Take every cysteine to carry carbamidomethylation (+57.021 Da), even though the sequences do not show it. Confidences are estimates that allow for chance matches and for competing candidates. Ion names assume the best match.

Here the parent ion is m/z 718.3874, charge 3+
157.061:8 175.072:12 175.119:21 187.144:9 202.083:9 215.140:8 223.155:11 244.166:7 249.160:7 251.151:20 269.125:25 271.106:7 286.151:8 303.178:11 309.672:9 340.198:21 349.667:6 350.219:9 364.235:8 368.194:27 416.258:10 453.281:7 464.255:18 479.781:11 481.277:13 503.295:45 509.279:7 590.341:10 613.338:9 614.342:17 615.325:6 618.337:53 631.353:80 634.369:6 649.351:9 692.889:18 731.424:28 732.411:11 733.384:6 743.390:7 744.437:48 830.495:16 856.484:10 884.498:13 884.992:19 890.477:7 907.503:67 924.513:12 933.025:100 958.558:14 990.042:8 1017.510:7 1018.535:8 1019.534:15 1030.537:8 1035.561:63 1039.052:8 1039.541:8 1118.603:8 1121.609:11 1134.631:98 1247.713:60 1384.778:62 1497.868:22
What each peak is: y_1 +R = 175.119; y_2 +Q = 303.178; y_3 +I = 416.258; y_4 +S = 503.295; y_5 +Q = 631.353; y_6 +L = 744.437; y_7 +Y = 907.503; y_8 +Q = 1035.561; y_9 +V = 1134.631; y_10 +I = 1247.713; y_11 +H = 1384.778; y_11^2 = 692.889; y_12 +L = 1497.868; y_15^2 +GNV = 884.498; y_16^2 +P = 933.025; y_17^2 +N = 990.042; b_2 +SS = 175.072; b_10 = 1019.534; b_11 +V = 1118.603; y_2-NH3 = 286.151; y_5-H2O = 613.338; y_7-NH3 = 890.477; y_8-NH3 = 1018.535; y_8-H2O^2 = 509.279; y_16-NH3^2 = 924.513; b_2-H2O = 157.061; b_3-H2O = 271.106; b_12-NH3^2 = 615.325; int SN = 202.083; int LH-CO = 223.155; int LH = 251.151; int NPG = 269.125; int VLH = 350.219; int LHI = 364.235; int PGNV = 368.194; int PGNVL = 481.277; int PGNVLH = 618.337; y_15^2+i = 884.992
Proposed sequence: SSNPGNVLHIVQYLQSIQR - 0.99
PTMs: none; Chemical formula: C94H153N29O29; Precursor mass error: +0.7 ppm; Cleavages seen: 15 of 18; From protein: PUA domain-containing protein (FUG_LOCUS245025, A0A4U9EXT9); Organism: Gibberella zeae; Neutral mass: 2152.140 Da

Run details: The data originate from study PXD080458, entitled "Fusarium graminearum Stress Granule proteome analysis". Sample organism: Fusarium graminearum. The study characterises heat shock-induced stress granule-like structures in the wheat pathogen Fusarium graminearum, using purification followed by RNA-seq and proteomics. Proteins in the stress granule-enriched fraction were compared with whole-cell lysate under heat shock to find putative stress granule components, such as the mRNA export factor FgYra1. Sample details: extract: stress granule-enriched fraction. The protease here was trypsin. Which instrument? Q Exactive.